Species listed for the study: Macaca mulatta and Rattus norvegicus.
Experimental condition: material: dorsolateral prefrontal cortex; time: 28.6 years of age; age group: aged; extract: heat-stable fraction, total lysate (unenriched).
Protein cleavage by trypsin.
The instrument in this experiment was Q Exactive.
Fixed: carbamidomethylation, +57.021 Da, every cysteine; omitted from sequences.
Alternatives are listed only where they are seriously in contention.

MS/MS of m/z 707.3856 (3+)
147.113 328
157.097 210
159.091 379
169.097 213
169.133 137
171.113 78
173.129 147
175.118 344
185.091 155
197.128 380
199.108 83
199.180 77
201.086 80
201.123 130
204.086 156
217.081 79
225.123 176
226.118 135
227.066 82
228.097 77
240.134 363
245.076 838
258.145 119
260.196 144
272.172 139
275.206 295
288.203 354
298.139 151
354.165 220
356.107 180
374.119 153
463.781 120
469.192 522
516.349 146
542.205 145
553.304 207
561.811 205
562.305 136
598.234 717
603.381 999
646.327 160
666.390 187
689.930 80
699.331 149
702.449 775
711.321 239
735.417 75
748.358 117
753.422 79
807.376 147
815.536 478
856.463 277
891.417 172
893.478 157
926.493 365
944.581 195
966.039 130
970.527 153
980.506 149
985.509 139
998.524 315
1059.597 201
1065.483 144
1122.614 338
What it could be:
#1 RLPEGISASSPVAEEHSLIK: 0.90
Modified residues: none; Chemical formula: C92H154N26O31; Calculated monoisotopic mass: 2119.1273 Da; Backbone bonds with an ion: 7 of 19; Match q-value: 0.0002
Fragment assignments:
* 147.113 = y1
* 260.196 = y2
* 926.493 = y8
* 1122.614 = y10
* 561.811 = y10²⁺
* 553.304 = b5
* 666.390 = b6
* 753.422 = b7
* 998.524 = b10
* 175.118 = b3-H2O²⁺
* 240.134 = b4-NH3²⁺
* 735.417 = b7-H2O
* 893.478 = b9-H2O
* 980.506 = b10-H2O
* 970.527 = a10
* 258.145 = int GIS